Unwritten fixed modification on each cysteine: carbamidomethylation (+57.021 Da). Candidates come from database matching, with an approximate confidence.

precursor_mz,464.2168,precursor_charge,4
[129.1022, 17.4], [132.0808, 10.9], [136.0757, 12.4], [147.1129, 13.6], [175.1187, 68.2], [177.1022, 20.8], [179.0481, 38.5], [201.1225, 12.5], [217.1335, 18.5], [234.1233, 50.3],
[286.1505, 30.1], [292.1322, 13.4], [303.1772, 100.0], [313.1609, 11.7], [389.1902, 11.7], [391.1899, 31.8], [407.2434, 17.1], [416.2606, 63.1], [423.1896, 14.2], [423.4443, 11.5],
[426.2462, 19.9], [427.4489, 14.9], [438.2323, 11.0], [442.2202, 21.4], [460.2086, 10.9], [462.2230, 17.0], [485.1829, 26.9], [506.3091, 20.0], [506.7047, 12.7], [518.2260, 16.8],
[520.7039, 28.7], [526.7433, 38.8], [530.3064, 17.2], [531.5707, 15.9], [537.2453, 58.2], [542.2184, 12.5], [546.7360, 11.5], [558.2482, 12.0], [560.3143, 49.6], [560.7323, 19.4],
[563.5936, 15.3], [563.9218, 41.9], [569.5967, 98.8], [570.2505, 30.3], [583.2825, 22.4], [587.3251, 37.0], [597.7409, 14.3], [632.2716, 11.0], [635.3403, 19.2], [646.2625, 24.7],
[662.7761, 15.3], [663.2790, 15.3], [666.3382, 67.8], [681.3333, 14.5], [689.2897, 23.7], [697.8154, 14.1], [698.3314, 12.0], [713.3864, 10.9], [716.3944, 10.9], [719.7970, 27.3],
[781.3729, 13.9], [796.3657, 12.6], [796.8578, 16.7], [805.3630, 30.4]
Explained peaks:
175.1187,y1+
303.1772,y2+
416.2606,y3+
530.3064,y4+
587.3251,y5+
526.7433,y9++
583.2825,y10++
697.8154,y12++
805.3630,y14++
427.4489,y15++++
689.2897,b6+
286.1505,y2-NH3+
518.2260,y9-NH3++
796.3657,y14-H2O++
796.8578,y14-NH3++
217.1335,a2+
542.2184,internal PSQND
Ranked matches:
  FPSQNDLEAVQGNIQR with a calcium ion in place of two protons (+37.947 Da); the site is not settled: very likely, 90%

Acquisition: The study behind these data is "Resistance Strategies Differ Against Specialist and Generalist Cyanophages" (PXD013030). Proteolysis: trypsin. The measurements used Q Exactive as the mass spectrometer and HCD for fragmentation.